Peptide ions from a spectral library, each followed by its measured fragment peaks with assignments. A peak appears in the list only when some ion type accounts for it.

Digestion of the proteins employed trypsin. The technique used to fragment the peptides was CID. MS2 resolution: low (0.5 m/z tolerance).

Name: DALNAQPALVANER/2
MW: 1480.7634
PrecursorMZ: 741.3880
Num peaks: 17
418.17 220 y3
468.15 105 b5-NH3
485.06 214 b5
489.15 329 y4
588.24 354 y5
589.22 164 y5 isotope
596.18 196 b6-NH3
613.17 486 b6
614.19 144 b6 isotope
710.22 76 b7
732.41 550 p-H2O(2+)
763.34 74 b8-H2O
869.31 999 y8
870.31 704 y8 isotope
993.43 191 b10
997.38 129 y9
998.37 86 y9 isotope
Confidence in the match: confident

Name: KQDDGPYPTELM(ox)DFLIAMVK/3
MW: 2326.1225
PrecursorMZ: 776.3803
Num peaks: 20
377.21 132 y3
448.20 274 y4
449.07 78 y4 isotope
543.35 97 y5-H2O
561.20 164 y5
598.87 190 y10(2+)
623.03 143 b11(2+)
674.31 139 y6
753.43 342 y13-H2O(2+) or b13(2+)
762.57 999 y13(2+)
804.29 375 b7
805.30 182 b7 isotope
920.95 79 y16(2+)
936.47 94 y8
940.50 291 b16(2+)
1032.74 79 b18-H2O(2+)
1041.51 133 b18(2+)
1083.51 129 y9
1084.45 112 y9 isotope
1091.07 130 b19(2+) or y19-H2O(2+)
Confidence in the match: confident

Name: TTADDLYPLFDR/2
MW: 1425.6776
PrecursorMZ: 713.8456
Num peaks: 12
437.21 102 y3
504.10 77 b5
599.10 169 b6-H2O
617.15 174 b6
647.20 999 y5
648.27 435 y5 isotope
704.43 415 p-H2O(2+)
780.17 233 b7
781.10 146 b7 isotope
810.30 351 y6
811.30 233 y6 isotope
923.24 76 y7
Confidence in the match: confident

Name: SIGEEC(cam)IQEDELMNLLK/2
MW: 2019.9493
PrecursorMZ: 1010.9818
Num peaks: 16
487.22 298 y4
618.29 487 y5
619.30 233 y5 isotope
731.21 363 y6
789.24 281 b7
860.32 234 y7
910.83 535 y15(2+)
967.45 230 y16(2+)
975.33 669 y8
976.25 269 y8 isotope
1046.25 245 b9
1104.40 392 y9
1161.23 268 b10
1232.42 999 y10
1233.51 542 y10 isotope
1505.44 215 y12
Confidence in the match: confident